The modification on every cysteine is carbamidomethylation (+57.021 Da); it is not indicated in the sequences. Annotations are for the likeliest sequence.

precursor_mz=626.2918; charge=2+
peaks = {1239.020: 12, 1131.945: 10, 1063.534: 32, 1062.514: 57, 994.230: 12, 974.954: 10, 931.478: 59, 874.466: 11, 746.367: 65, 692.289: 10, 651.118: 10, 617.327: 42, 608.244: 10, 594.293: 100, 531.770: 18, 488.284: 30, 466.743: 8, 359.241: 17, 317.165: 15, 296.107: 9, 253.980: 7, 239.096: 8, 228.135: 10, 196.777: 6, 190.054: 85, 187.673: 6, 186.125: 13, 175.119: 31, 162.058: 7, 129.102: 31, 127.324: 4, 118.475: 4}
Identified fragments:
a1	162.058
y1	175.119
internal GK	186.125
b1	190.054
internal MGK	317.165
y3	359.241
y4	488.284
y9^2+	531.770
precursor-CH4SO^2+	594.293
y5	617.327
y6	746.367
y7	874.466
y8	931.478
y9	1062.514
Interpretation: (ac)-M(ox)MGKEEEIAR
Conf.: near certain, 99%
Calculated monoisotopic mass: 1250.5635 Da; Precursor mass error: +4.4 ppm; From protein: Transcription elongation factor A protein 2 (TCEA2, Q15560); Position in protein: 1-10; Taxon: Homo sapiens; Neutral mass: 1250.569 Da; Order taken from the database: I8-A9

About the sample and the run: Derived from Homo sapiens. The proteins underwent trypsin digestion. The technique used to fragment the peptides was HCD.